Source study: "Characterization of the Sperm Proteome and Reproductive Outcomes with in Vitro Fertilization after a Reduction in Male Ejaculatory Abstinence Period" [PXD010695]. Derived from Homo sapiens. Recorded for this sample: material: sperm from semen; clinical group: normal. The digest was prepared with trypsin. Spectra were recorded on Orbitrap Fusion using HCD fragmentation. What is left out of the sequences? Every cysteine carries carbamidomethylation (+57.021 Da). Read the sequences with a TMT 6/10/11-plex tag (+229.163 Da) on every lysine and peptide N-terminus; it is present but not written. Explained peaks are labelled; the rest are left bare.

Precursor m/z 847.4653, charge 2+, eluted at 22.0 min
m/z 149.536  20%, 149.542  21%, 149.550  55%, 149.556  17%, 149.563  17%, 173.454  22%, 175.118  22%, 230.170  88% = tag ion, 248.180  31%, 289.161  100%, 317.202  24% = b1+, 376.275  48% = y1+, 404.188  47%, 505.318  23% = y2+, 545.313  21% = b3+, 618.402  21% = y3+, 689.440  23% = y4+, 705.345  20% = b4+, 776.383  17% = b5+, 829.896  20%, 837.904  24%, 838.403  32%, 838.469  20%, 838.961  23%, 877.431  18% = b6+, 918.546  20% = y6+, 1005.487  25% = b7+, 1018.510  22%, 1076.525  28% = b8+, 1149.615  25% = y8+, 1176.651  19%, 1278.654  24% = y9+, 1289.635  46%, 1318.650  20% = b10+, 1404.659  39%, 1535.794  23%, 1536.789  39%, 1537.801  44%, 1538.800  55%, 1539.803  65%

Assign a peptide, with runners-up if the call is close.
1. SVECATQALEK [0.99]